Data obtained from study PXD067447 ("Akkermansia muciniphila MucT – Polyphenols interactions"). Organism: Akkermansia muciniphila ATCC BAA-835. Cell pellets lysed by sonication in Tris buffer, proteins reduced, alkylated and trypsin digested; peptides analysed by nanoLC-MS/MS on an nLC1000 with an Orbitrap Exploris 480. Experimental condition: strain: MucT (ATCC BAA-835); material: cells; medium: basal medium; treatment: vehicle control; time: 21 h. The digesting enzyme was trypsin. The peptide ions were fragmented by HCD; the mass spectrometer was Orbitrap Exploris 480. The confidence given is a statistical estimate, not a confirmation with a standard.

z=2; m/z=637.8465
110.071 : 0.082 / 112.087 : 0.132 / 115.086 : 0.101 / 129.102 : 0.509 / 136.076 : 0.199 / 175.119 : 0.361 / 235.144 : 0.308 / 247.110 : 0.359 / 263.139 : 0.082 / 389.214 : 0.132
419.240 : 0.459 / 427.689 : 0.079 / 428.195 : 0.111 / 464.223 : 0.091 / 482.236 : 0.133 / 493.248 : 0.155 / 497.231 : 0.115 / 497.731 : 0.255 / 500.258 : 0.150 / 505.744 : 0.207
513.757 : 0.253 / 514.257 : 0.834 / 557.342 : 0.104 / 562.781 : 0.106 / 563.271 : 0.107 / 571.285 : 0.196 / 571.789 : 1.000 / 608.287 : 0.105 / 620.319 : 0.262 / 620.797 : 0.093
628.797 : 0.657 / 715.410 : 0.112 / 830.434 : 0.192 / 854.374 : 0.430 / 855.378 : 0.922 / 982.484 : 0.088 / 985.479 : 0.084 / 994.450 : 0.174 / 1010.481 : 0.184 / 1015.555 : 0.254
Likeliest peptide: MKGKDGTPLTAR
Confidence: probable
Elemental formula: C53H95N17O17S
Mass error: -2.2 ppm
Bonds covered: 5 of 11
Source protein: Beta-hexosaminidase Amuc_2136 (Amuc_2136, B2UPR7)
Residues: 301-312
Organism: Akkermansia muciniphila
Stretches of unproven order: M1-K2, G3-K4, G6-T7, P8-A11
Annotation: [(175.119, "y1 +R"), (557.342, "y5"), (715.410, "y7 +GT"), (830.434, "y8 +D"), (1015.555, "y10 +GK"), (112.087, "imm(R-NH3)")]